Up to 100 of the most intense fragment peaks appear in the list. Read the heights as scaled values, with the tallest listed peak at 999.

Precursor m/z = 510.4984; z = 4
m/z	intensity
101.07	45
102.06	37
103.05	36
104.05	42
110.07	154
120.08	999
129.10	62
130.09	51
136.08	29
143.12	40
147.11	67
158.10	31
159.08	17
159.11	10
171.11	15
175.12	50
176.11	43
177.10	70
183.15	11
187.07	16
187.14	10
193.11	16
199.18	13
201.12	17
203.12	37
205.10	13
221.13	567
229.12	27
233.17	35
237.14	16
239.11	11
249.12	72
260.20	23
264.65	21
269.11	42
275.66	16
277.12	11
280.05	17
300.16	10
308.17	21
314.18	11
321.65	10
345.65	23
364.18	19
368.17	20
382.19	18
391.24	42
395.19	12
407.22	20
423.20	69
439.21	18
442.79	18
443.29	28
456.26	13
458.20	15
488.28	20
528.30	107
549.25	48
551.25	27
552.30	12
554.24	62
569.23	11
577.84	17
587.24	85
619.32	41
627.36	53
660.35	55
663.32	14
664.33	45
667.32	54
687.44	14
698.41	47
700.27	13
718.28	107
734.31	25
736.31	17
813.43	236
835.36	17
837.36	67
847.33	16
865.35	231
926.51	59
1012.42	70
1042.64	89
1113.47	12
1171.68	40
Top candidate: TFEERGDMFIDAVHMLK, probability 99%
Elemental formula: C90H139N23O27S2; Monoisotopic mass: 2037.9652 Da; Intensity explained: 63%; Bond coverage: 10 of 16; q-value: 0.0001; Residues whose order the peaks leave open: T1-F2, E3-D7, M8-F9
Peaks accounted for: 147.11 is y1 +K, 260.20 is y2 +L, 391.24 is y3 +M, 528.30 is y4 +H, 264.65 is y4++, 627.36 is y5 +V, 314.18 is y5++, 698.41 is y6 +A, 813.43 is y7 +D, 407.22 is y7++, 926.51 is y8 +I, 249.12 is b2 +TF, 835.36 is b7, 1113.47 is b9 +MF, 129.10 is y1-H2O, 130.09 is y1-NH3, 221.13 is a2, 143.12 is int. AV-CO, 159.08 is int. DA-CO, 171.11 is int. AV, 187.07 is int. DA, 201.12 is int. ID-CO, 229.12 is int. ID, 237.14 is int. VH, 269.11 is int. HM, 277.12 is int. FE, 300.16 is int. IDA, 308.17 is int. AVH, 368.17 is int. VHM, 382.19 is int. HML, 423.20 is int. DAVH, 439.21 is int. AVHM, 458.20 is int. ERGD, 102.06 is E immonium, 104.05 is M immonium, 110.07 is H immonium, 120.08 is F immonium

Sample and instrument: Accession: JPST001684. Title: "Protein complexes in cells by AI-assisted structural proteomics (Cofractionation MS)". The sample under study is from Bacillus subtilis subsp. subtilis str. 168. Conditions of this sample: strain: 168. enzyme=trypsin. The spectra were recorded on Q Exactive.